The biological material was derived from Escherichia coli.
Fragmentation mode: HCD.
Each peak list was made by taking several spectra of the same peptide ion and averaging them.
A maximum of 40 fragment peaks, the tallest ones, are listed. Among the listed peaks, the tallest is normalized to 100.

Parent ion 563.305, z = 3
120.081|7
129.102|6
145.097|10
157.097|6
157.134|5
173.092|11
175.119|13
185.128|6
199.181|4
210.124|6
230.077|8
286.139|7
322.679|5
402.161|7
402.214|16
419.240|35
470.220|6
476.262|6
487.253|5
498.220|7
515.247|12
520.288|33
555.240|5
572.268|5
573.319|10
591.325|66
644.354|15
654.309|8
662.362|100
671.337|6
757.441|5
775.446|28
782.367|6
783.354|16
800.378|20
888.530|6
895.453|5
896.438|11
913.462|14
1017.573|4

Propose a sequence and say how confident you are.
1) ATDNIGVELLAATPFR | secure

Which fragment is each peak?
immonium F	120.081
internal GV-CO	129.102
a2	145.097
internal GV	157.097
internal LA-CO	157.134
b2	173.092
y1	175.119
internal LA	185.128
y3 2+	210.124
internal DN	230.077
internal GVE	286.139
y6-H2O 2+	322.679
b4	402.161
y3-NH3	402.214
y3	419.240
a5	487.253
b5-NH3	498.220
b5	515.247
y4	520.288
b6-NH3	555.240
b6	572.268
y5-H2O	573.319
y5	591.325
y6-H2O	644.354
b7-NH3	654.309
y6	662.362
b7	671.337
y7-H2O	757.441
y7	775.446
b8-H2O	782.367
b8-NH3	783.354
b8	800.378
y8	888.530
b9-H2O	895.453
b9-NH3	896.438
b9	913.462
y9	1017.573

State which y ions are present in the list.
y1, y3, y4, y5, y6, y7, y8 and y9.

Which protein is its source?
Outer membrane protein W (ompW, P0A915), residues 68 to 83.

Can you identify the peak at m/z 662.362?
Peak at m/z 662.362, assigned y6: the last 6 residues (AATPFR), charge 1+.